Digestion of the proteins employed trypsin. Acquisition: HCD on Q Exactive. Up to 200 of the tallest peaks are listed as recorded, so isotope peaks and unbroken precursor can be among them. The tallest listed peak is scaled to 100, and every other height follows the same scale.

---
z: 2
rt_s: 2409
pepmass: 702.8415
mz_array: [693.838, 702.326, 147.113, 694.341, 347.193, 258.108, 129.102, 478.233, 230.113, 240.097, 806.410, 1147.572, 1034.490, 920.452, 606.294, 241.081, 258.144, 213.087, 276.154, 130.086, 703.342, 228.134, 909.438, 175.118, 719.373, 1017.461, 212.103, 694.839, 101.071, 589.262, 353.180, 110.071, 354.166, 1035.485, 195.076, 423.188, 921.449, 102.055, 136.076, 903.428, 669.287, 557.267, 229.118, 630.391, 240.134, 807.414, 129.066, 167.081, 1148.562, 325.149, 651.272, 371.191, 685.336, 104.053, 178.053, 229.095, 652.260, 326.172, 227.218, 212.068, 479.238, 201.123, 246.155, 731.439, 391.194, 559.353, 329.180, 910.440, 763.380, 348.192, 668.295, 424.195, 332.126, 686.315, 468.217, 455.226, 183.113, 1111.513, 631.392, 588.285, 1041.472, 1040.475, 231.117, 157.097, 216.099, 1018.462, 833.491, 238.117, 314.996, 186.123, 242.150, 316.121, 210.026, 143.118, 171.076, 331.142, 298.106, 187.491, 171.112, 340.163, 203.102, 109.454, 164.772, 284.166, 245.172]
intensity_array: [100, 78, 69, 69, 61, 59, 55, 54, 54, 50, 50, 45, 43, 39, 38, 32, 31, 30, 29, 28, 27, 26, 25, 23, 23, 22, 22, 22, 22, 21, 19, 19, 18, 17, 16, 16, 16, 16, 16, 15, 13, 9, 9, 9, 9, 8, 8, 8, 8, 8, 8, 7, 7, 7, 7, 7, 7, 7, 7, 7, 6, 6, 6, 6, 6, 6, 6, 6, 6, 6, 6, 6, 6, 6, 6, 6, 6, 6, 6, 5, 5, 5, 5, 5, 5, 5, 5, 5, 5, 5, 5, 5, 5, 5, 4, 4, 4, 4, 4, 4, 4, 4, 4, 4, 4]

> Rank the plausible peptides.
QELNNSLQMAEK
Match confidence: 99%

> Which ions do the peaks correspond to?
101.071 a1+ | 102.055 Imm-E | 104.053 Imm-M | 129.102 y1-H2O+ | 130.086 y1-NH3+ | 147.113 y1+ | 183.113 int SL-H2O | 201.123 int SL | 228.134 int LN | 229.095 int NN | 230.113 a2+ | 231.117 a2+ isotope | 240.097 b2-H2O+ | 241.081 b2-NH3+ | 242.150 int LQ | 258.108 b2+ | 258.144 y2-H2O+ | 276.154 y2+ | 329.180 y3-H2O+ | 331.142 int QMA | 332.126 int MAE | 347.193 y3+ | 348.192 y3+ isotope | 353.180 b3-H2O+ | 354.166 b3-NH3+ | 371.191 b3+ | 468.217 b4-NH3+ | 478.233 y4+ | 479.238 y4+ isotope | 588.285 y5-H2O+ | 589.262 y5-NH3+ | 606.294 y5+ | 668.295 b6-H2O+ | 669.287 b6-NH3+ | 686.315 b6+ | 693.838 precursor-H2O++ | 694.341 precursor-H2O++ isotope | 694.839 precursor-H2O++ 2nd isotope | 719.373 y6+ | 806.410 y7+ | 807.414 y7+ isotope | 903.428 y8-NH3+ | 909.438 b8-H2O+ | 910.440 b8-H2O+ isotope | 920.452 y8+ | 921.449 y8+ isotope | 1017.461 y9-NH3+ | 1018.462 y9-NH3+ isotope | 1034.490 y9+ | 1035.485 y9+ isotope | 1040.475 b9-H2O+ | 1041.472 b9-NH3+ | 1111.513 b10-H2O+ | 1147.572 y10+